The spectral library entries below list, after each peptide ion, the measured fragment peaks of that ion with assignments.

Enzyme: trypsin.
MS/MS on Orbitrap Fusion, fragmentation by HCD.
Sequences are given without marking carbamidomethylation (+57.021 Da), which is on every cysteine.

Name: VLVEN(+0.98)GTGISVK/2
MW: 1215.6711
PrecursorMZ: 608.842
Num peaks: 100
120.0806 10
129.1024 16 y1-H2O+
130.0861 6 y1-NH3+
136.0758 24
143.1178 8
147.1127 11 y1+
157.1333 6
173.3873 15
175.1190 11
185.1283 5
185.1648 100 a2+
192.1662 4
199.1077 4
199.1802 4
201.1229 19 int(IS)
204.1337 4
213.1597 88 b2+
217.0820 10
228.1342 4
229.1177 19 int(VE)
235.1438 18
242.1495 5
245.1285 4
246.1560 5
248.1599 6
263.1392 9
267.2064 5
273.1346 5
285.1550 4
301.1293 4
302.1339 4
304.1619 7
312.2278 7 b3+
316.1497 5
321.4655 4
322.1876 7
331.1255 4 int(N(+0.98)GTG)
333.2128 14 y3+
342.2023 5 int(LVE)
361.1860 4
363.1877 4
375.1690 4
401.3369 3
414.1953 4
433.2052 4
435.2224 4
441.2698 4 b4+
466.2465 4
487.2174 4
501.9496 4
503.3177 6 y5+
516.3307 4
521.7629 8
532.2061 4
555.2385 4
559.0156 4
559.3130 5 y11++
574.2136 4
575.7705 5
586.8171 23
589.2200 4
599.8068 7
604.3689 5 y6+
605.3404 4
622.2369 5
660.2836 5
661.3868 18 y7+
668.1436 4
672.3177 5
686.5446 3
689.3580 5
691.2592 4
711.2967 4
729.4041 4
730.1905 4
758.4010 4 y8-H2O+
767.4100 4
769.3643 4
776.4140 48 y8+
802.4381 5
822.3926 4
851.4147 4
856.4540 4
858.4077 4
871.7986 4
882.4495 4
887.4449 13 y9-H2O+
905.4547 58 y9+
907.4500 4
931.4831 8
953.4538 4
954.4577 5
957.4429 4
967.4380 4
982.5437 4
986.5096 6 y10-H2O+
1004.5229 58 y10+
1078.4703 5
1154.0629 4
1160.5153 4
Match probability: 99%

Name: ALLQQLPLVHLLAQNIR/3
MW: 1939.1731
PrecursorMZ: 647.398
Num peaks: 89
120.0807 16
123.8244 2
123.9424 2
129.1021 8
130.8613 2
131.1175 2
136.0754 8
143.1174 2
153.6693 2
157.1335 29 a2+
160.0888 2
173.3903 14
175.1191 5 y1+
183.1492 5
185.1287 22 b2+
195.1163 10
204.0872 3
209.1321 5
211.1439 6
214.1549 8
229.1182 6
233.1312 4
240.0976 6
242.1495 14
251.0679 7
257.1239 6
257.9738 4
263.1391 22
276.1340 6
285.1538 4
301.1408 5
308.1744 4
310.2130 5 int(PLV)
313.1879 4 int(LAQ)
318.3794 4
335.1246 7
353.8394 5
356.6096 4
356.8867 4
369.1667 100
370.2077 13 int(LQQ)
381.4167 5
383.2279 6
407.0360 4
410.1934 9
425.1968 4
425.2604 5
435.2632 4
482.7899 7 y8++
489.6680 4
514.8272 4
530.3024 5 y4+
542.6622 7
554.3298 4 b5+
560.3513 6 int(PLVHL)
583.8502 5
586.7725 4
587.2070 6
588.8619 4 y10++
601.3421 9 y5+
621.2785 4
637.3901 44 y11++
644.1204 5
693.9324 11 y12++
714.4257 18 y6+
748.9590 6
749.4523 17 y13-NH3++
757.9586 5 y13++
758.4620 7 y13++ M+1
812.9868 6
813.4794 21 y14-NH3++
827.5077 12 y7+
861.5247 5
878.5306 11 y15++
937.5345 4
964.5688 18 y8+
1024.5015 5
1051.5532 4
1061.8721 4
1063.6334 8 y9+
1148.2621 4
1210.8434 4
1273.7695 20 y11+
1374.3588 4
1380.4181 4
1610.0005 5
1639.7454 4
1692.2834 4
1769.3110 5
Match probability: 99%

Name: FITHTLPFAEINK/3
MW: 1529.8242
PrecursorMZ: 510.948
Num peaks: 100
120.0808 83 imm F
126.0548 16
129.1023 36 y1-H2O+
130.0861 9 y1-NH3+
136.0757 53
143.1177 16
147.1127 20 y1+
157.1335 7
159.0759 8
159.0919 6
167.1180 13
171.1123 8
173.1284 7
173.3891 12
175.1192 29
177.1021 76
181.1148 9
185.1641 7
187.1442 9
195.1127 33
201.1231 16
205.0973 47
215.1392 14
217.1333 20
226.1185 12
229.6415 7
233.1648 29 a2+
239.1137 21
243.6386 28
245.1280 12
249.1594 35
249.6389 11
259.1448 8
261.1556 23 b2+
277.1541 14
292.1664 26
298.1642 9
304.1644 18
314.1701 7
322.1504 8
323.6689 10
334.1997 9
340.1605 9
340.1819 7
343.2041 17
348.1558 7
349.1871 8
372.1942 45
374.2386 15 y3+
386.2140 20
389.2189 56
389.2486 8
391.2339 10
401.2180 13
406.1989 9
409.7234 33 y7++
420.7209 49
435.2334 10
437.2135 7
440.8908 7
445.2079 17
457.2134 9
462.2313 8
462.5599 8
469.2472 53
475.2385 15
486.2709 17
489.9139 26
490.2456 27
496.5698 13
498.2705 24
502.3341 13
503.2825 13 y4+
517.7739 48
536.2823 10
549.2785 24
558.2930 8
566.2985 44
574.3185 41 y5+
582.3029 18 b5-H2O+
583.3136 8
595.3234 15
600.3124 21 b5+
614.8258 8
615.3267 9
615.4168 17
635.3470 7
646.3303 100
692.3792 7 y12++
695.3870 17 b6-H2O+
713.3981 18 b6+
721.3906 24 y6+
743.3814 57
744.4601 45
818.4396 29 y7+
840.4348 41
851.4246 9
907.5244 9
937.4866 30
1034.5410 37
Match probability: 99%